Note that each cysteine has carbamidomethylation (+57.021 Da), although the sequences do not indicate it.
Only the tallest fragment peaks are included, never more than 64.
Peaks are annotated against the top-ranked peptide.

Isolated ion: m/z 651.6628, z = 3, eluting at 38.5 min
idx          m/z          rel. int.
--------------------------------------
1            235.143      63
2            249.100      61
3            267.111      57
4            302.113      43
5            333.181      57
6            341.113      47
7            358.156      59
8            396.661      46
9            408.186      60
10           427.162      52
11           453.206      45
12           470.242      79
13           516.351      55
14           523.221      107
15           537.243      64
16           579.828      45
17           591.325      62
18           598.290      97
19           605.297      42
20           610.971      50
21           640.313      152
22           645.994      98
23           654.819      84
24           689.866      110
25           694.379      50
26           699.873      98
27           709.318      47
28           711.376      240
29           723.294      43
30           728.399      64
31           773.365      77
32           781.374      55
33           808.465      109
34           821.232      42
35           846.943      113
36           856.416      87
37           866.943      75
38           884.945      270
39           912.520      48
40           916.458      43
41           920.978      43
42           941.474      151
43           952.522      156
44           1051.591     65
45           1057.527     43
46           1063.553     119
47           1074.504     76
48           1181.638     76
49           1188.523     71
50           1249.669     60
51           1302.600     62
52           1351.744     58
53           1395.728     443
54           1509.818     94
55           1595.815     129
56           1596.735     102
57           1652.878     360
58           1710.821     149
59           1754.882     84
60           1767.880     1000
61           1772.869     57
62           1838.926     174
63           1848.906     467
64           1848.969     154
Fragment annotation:
ion	m/z
y3	333.18
y4	470.24
y5	598.29
y6	711.38
y8	952.52
y12	1395.73
y14	1595.82
y15	1652.88
y16	1767.88
y17	1838.93
y4-NH3	453.21
y9-NH3	1063.55
b4-NH3	341.11
b5-H2O	427.16
precursor-NH3³⁺	645.99
HE-H2O internal	249.10
HE internal	267.11
Peptide matches: {"NADGSISEVQQLIQHEGK": 0.99}
Formula: C81H133N25O31
Theoretical neutral mass: 1951.9599 Da
Bond coverage: 10 of 17
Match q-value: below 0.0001
Organism: Flavobacterium johnsoniae
Stretches of unproven order: S5-I6, S7-Q10, Q11-L12, E16-K18

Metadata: Organism of origin: Flavobacterium johnsoniae. Digestion of the proteins employed trypsin. These spectra were measured on timsTOF Pro.